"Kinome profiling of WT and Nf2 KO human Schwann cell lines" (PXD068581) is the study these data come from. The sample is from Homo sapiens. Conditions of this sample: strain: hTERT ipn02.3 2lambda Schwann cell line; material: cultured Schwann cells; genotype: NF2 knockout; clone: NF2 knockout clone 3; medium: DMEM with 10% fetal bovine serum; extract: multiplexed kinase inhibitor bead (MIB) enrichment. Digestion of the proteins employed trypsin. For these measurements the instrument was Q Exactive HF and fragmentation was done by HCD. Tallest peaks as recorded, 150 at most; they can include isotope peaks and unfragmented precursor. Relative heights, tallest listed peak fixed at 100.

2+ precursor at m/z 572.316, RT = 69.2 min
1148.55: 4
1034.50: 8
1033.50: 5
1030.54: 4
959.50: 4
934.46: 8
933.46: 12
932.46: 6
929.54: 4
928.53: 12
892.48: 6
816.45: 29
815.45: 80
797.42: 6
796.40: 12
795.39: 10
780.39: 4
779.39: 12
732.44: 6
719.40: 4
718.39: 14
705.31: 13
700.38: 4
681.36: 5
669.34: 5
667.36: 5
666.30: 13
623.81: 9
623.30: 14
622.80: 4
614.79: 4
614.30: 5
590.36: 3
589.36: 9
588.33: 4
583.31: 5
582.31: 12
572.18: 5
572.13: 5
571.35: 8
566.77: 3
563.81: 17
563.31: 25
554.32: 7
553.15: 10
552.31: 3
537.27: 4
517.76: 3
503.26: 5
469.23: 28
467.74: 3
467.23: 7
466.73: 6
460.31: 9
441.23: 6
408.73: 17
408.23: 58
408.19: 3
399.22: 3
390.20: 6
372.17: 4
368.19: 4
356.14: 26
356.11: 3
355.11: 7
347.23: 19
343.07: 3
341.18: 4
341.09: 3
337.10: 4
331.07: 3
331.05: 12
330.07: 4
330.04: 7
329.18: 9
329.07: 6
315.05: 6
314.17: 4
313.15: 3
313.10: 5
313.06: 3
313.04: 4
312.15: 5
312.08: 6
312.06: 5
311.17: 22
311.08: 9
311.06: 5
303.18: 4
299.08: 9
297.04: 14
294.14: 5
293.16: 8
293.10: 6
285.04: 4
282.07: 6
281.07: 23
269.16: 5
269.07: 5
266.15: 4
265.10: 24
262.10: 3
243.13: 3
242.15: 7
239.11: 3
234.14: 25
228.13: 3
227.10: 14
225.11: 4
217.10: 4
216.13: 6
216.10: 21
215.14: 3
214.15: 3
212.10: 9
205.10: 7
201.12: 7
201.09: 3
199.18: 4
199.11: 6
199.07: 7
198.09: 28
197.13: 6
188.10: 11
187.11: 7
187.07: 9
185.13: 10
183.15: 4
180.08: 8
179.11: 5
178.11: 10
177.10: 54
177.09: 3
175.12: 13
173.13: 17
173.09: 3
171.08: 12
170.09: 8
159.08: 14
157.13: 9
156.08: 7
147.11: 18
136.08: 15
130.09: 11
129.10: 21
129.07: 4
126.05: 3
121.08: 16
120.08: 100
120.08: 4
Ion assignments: 147.11 -> y1 +K, 234.14 -> y2 +S, 347.23 -> y3 +L, 460.31 -> y4 +I, 589.36 -> y5 +E, 718.39 -> y6 +E, 815.45 -> y7 +P, 408.23 -> y7^2, 928.53 -> y8 +L, 216.10 -> b2 +QS, 329.18 -> b3 +L, 129.10 -> y1-H2O, 130.09 -> y1-NH3, 216.13 -> y2-H2O, 700.38 -> y6-H2O, 399.22 -> y7-H2O^2, 198.09 -> b2-H2O, 199.07 -> b2-NH3, 311.17 -> b3-H2O, 312.15 -> b3-NH3, 537.27 -> b5-H2O, 666.30 -> b6-H2O, 779.39 -> b7-H2O, 892.48 -> b8-H2O, 188.10 -> a2, 563.31 -> prec-H2O^2, 356.14 -> int. PEE, 372.17 -> int. EEI, 469.23 -> int. LPEE, 582.31 -> int. PEEIL, 669.34 -> int. PEEILS, 408.73 -> y7^2 M+1, 563.81 -> prec-H2O^2 M+1, 583.31 -> int. PEEIL M+1, 590.36 -> y5 M+1, 719.40 -> y6 M+1, 780.39 -> b7-H2O M+1, 816.45 -> y7 M+1, 929.54 -> y8 M+1
Match: QSLPEEILSK
Confidence: almost certain, 99%
Runners-up: -
Mods: none | Backbone bonds with an ion: 8 of 9 | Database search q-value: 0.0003 | Protein match: cGMP-dependent protein kinase 1 (PRKG1, Q13976) | Species: Homo sapiens | Observed mass: 1142.617 Da | Peptide ends: one end was not made by the enzyme | Order not shown by the fragments: Q1-S2